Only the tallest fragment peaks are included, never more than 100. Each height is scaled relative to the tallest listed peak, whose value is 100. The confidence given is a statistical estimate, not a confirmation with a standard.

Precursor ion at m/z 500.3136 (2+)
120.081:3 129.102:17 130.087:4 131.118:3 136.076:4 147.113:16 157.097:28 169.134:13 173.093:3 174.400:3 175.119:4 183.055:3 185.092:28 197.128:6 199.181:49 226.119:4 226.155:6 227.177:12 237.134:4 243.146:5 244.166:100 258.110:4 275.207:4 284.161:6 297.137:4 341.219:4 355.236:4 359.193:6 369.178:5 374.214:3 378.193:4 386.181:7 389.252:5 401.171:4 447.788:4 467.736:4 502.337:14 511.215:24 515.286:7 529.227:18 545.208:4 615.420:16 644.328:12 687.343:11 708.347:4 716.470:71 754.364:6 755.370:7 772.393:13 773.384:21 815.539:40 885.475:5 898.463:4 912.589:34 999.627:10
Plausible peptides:
#1 SPVTILNKK - very high
Molecular formula: C45H82N12O13 | Calculated mass: 998.6124 Da | Mass error: +0.2 ppm | Share of listed intensity explained: 43% | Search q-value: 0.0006 | Order taken from the database: none
Assignments: y1 at 147.113 | y2 at 275.207 | y3 at 389.252 | y4 at 502.337 | y5 at 615.420 | y6 at 716.470 | y7 at 815.539 | y8 at 912.589 | b2 at 185.092 | b3 at 284.161 | y1-H2O at 129.102 | y1-NH3 at 130.087 | y8-H2O(2+) at 447.788 | a2 at 157.097 | precursor at 999.627 | internal-ILN at 341.219

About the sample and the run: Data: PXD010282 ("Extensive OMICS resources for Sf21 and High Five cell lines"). Organisms in this study: Spodoptera frugiperda and Trichoplusia ni. The sample: strain: High Five; material: cells; extract: tryptic peptides, high pH reversed-phase prefractionated; method: MaxQuant Andromeda peak list, HCD FTMS. The protease used was trypsin. Processing: isotope clusters collapsed and converted to charge 1; other peaks left as measured.